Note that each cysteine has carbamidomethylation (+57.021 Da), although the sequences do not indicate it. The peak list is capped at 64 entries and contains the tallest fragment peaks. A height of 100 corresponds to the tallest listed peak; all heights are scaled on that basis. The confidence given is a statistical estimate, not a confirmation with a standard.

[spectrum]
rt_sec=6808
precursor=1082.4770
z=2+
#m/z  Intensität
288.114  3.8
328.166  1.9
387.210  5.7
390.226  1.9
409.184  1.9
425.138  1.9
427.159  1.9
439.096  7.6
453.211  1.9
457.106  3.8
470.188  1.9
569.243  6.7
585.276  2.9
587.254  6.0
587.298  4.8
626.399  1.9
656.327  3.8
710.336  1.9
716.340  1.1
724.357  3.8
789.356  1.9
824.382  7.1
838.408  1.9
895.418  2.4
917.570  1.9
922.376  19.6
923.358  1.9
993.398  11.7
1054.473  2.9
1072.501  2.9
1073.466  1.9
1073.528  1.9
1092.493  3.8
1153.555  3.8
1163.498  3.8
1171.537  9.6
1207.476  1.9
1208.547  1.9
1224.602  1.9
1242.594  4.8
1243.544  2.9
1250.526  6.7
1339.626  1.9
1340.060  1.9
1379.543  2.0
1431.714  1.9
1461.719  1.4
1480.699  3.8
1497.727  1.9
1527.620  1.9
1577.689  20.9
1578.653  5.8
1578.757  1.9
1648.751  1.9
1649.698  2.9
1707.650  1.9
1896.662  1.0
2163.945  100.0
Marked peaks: {"precursor+": 2163.945, "y(15)+": 1577.689, "y(8)+": 922.376, "y(9)+": 993.398, "b(12)+": 1171.537, "y(8)-H3PO4+": 824.382, "y(12)+": 1250.526, "b(13)+": 1242.594, "y(10)+": 1092.493, "b(12)-H2O+": 1153.555, "y(11)+": 1163.498, "b(11)-H2O+": 1054.473, "y(9)-H3PO4+": 895.418, "b(17)-H2O+": 1578.757, "y(15)++": 789.356, "precursor-H2O++": 1073.466, "b(14)+": 1339.626, "y(16)+": 1648.751}
Call: EVSEAAPTESAVAPAADT[Phospho]PDR [0.90]
Modified residues: phosphorylation on T18; Molecular formula: C86H139N24O39P; Theoretical neutral mass: 2162.9369 Da; Mass error: +1.2 ppm; Matched intensity: 65%; Cleavages seen: 8 of 20; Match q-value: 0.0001; Stretches of unproven order: E1-A5, P7-E9, A15-R21

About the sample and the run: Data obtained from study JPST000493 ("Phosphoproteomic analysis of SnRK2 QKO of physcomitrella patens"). Sample conditions: organism: Physcomitrella patens. Protein digestion was performed with trypsin. Spectra were acquired on TripleTOF 5600.